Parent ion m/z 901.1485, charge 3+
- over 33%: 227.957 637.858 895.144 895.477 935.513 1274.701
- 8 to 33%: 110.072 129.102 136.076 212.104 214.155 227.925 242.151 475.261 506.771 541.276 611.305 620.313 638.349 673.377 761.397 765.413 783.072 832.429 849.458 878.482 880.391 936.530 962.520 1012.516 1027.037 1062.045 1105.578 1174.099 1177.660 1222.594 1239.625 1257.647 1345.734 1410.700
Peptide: QLLHSAQAYSASVAPNKGIC(+57.02)FIVAR - confident
Calculated monoisotopic mass: 2700.4170 Da; Mass error: +2.5 ppm; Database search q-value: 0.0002; From protein: Indolethylamine N-methyltransferase (INMT, G5C3J7); Position in protein: 234-258; Taxon: Heterocephalus glaber; Observed mass: 2700.424 Da
Ion assignments:
ion	m/z
immonium H	110.072
immonium Y	136.076
int PN	212.104
a2	214.155
b2	242.151
b4-NH3	475.261
b9 2+	506.771
b10-H2O 2+	541.276
b12-H2O 2+	620.313
y11 2+	637.858
y12 2+	673.377
b7-NH3	761.397
y6	765.413
y22 3+	783.072
b8-NH3	832.429
b8	849.458
y7	878.482
precursor-H2O 3+	895.144
precursor-NH3 3+	895.477
y8	935.513
y18 2+	962.520
b9	1012.516
y20 2+	1062.045
y21 2+	1105.578
y22 2+	1174.099
y10	1177.660
b12-H2O	1239.625
b12	1257.647
y11	1274.701
y12	1345.734
b14-NH3	1410.700

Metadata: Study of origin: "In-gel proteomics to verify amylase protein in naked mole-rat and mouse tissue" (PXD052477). Species listed for the study: Mus musculus and Heterocephalus glaber. Experimental condition: extract: in-gel tryptic digest. Peptides were produced with trypsin as the protease. Instrument: Orbitrap Exploris 480; fragmentation: HCD.